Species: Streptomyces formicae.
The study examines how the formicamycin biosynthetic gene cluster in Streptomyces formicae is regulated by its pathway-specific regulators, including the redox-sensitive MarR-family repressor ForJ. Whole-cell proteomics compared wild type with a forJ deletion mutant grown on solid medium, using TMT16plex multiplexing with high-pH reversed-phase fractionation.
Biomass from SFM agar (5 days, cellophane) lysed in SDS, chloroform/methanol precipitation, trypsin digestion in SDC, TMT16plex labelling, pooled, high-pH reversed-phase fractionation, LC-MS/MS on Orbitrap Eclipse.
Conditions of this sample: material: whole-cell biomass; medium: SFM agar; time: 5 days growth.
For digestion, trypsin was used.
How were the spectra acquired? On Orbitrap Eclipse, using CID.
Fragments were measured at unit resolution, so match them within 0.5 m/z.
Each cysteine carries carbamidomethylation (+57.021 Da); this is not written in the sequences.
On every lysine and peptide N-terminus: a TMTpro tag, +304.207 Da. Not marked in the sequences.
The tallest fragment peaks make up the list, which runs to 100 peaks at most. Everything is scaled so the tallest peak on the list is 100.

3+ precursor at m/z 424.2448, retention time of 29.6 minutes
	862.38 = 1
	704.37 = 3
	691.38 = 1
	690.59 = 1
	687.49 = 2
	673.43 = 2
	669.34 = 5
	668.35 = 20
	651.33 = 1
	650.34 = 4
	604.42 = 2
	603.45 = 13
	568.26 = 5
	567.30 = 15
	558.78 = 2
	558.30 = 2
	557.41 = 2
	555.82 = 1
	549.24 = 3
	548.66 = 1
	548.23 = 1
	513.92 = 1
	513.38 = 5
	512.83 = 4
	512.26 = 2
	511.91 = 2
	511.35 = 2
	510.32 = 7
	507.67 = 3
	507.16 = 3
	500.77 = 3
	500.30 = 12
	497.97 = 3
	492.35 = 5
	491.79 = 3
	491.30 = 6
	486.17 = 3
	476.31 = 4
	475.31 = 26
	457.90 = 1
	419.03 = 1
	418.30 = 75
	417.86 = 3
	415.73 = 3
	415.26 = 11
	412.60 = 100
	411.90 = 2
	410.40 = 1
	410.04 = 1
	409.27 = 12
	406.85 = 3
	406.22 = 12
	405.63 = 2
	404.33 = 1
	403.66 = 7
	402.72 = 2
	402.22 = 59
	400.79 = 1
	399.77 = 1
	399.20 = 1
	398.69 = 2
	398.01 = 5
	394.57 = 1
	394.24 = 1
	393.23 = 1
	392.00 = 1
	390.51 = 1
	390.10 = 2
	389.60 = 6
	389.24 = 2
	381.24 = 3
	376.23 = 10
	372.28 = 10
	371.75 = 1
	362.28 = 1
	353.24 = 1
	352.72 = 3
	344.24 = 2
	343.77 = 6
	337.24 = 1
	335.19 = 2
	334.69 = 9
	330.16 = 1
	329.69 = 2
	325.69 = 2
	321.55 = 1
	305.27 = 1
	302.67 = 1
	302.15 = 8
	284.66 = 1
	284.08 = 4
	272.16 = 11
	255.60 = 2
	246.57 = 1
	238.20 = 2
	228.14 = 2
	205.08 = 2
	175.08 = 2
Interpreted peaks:
y2 +PR: 272.16
y3 +H: 409.27
y4 +T: 510.32
y4 2+: 255.60
y5 +G: 567.30
y6 +T: 668.35
y6 2+: 334.69
y7 2+ +Q: 398.69
b1 +A: 376.23
b2 +V: 475.31
b3 +Q: 603.45
b4 +T: 704.37
b4 2+: 352.72
b5 2+ +G: 381.24
b7 2+ +TH: 500.30
y6-H2O: 650.34
b5-H2O 2+: 372.28
precursor-H2O 3+: 418.30
b2 isotope: 476.31
y4 isotope: 511.35
y5 isotope: 568.26
b3 isotope: 604.42
y6-H2O isotope: 651.33
y6 isotope: 669.34
Best match: AVQTGTHPR (prob. 99%)
Modified residues: only the fixed ones | Chemical formula: C48[13C]7H92N16[15N]2O16 | Calculated mass: 1269.7114 Da | Precursor error: +0.9 ppm | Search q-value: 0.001 | Neutral mass: 1269.713 Da | Specificity: one end was not made by the enzyme | Order taken from the database: P8-R9